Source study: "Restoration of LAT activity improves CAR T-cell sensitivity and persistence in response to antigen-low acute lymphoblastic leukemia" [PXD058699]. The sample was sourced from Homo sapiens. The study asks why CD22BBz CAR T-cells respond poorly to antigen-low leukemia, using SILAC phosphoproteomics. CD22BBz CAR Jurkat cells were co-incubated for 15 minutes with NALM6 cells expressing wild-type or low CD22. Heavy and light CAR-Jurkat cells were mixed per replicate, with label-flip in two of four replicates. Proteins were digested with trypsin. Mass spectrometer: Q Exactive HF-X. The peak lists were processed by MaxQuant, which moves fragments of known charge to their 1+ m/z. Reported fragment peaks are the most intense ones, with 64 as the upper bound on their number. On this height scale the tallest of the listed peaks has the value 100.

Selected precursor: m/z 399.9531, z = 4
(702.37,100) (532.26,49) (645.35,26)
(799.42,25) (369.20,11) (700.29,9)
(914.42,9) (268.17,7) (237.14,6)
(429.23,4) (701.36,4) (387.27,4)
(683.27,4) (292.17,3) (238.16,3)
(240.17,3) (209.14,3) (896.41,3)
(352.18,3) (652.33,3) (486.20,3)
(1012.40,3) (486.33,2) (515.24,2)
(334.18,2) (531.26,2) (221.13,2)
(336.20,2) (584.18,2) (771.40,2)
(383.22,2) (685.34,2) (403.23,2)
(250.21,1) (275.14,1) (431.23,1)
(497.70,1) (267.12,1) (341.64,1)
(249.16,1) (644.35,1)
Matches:
- ER(+6)HPGS(ph)FDVVHVK(+4) [0.90]
Modified residues: a heavy SILAC label on R2, phosphorylation on S6 and a SILAC label on K13
Calculated monoisotopic mass: 1595.7855 Da
Precursor mass error: -1.4 ppm
Share of listed intensity explained: 10%
Interpreted peaks:
(702.37,100)(unassigned) (532.26,49)(unassigned) (645.35,26)(unassigned)
(799.42,25)(unassigned) (369.20,11)(unassigned) (700.29,9)(unassigned)
(914.42,9)(b_8-98) (268.17,7)(unassigned) (237.14,6)(unassigned)
(429.23,4)(b_3) (701.36,4)(unassigned) (387.27,4)(y_3)
(683.27,4)(unassigned) (292.17,3)(b_2) (238.16,3)(unassigned)
(240.17,3)(unassigned) (209.14,3)(unassigned) (896.41,3)(unassigned)
(352.18,3)(unassigned) (652.33,3)(b_6-98) (486.20,3)(unassigned)
(1012.40,3)(b_8) (486.33,2)(y_4) (515.24,2)(unassigned)
(334.18,2)(unassigned) (531.26,2)(unassigned) (221.13,2)(unassigned)
(336.20,2)(unassigned) (584.18,2)(unassigned) (771.40,2)(unassigned)
(383.22,2)(unassigned) (685.34,2)(unassigned) (403.23,2)(unassigned)
(250.21,1)(y_2) (275.14,1)(b_2-17) (431.23,1)(unassigned)
(497.70,1)(b_8-18^2) (267.12,1)(unassigned) (341.64,1)(unassigned)
(249.16,1)(unassigned) (644.35,1)(unassigned)